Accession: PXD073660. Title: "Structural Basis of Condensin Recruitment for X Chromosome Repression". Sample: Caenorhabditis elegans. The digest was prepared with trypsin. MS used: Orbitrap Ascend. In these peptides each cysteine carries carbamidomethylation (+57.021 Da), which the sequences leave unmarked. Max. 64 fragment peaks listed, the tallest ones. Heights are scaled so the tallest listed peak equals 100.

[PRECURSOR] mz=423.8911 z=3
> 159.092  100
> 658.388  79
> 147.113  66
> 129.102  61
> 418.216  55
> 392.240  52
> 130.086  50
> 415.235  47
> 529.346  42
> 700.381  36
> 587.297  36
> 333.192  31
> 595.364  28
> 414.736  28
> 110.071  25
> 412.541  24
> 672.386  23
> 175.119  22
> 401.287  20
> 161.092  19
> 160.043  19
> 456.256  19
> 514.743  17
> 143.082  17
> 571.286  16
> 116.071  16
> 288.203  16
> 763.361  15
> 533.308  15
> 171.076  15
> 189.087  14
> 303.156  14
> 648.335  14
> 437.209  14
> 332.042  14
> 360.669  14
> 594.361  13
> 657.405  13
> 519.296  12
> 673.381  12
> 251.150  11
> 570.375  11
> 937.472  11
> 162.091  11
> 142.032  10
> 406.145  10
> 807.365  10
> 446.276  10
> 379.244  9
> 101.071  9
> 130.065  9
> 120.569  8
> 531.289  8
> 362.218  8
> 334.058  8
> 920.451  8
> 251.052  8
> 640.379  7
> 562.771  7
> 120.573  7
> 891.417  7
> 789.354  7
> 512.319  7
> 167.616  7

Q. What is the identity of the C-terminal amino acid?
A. Residue: lysine (K).

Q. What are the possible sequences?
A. KIHQDDSLWK
Conf.: 99%

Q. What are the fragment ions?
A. 147.113 -> y1 | 333.192 -> y2 | 446.276 -> y3 | 533.308 -> y4 | 648.335 -> y5 | 763.361 -> y6 | 891.417 -> y7 | 514.743 -> y8++ | 571.286 -> y9++ | 379.244 -> b3 | 937.472 -> b8 | 129.102 -> y1-H2O | 130.086 -> y1-NH3 | 437.209 -> y7-H2O++ | 562.771 -> y9-NH3++ | 362.218 -> b3-NH3 | 303.156 -> b5-NH3++ | 360.669 -> b6-NH3++ | 807.365 -> b7-NH3 | 920.451 -> b8-NH3 | 418.216 -> p-NH3+++ | 101.071 -> imm Q | 110.071 -> imm H | 159.092 -> imm W

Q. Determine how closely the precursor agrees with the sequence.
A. We calculate m/z 423.8911, so the error is +0.1 ppm.

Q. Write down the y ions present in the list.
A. y1, y2, y3, y4, y5, y6, y7, y8 and y9.

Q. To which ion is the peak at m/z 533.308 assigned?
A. The ion y4 accounts for m/z 533.308: the last 4 residues (SLWK), charge 1+.

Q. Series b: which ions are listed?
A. b3 and b8.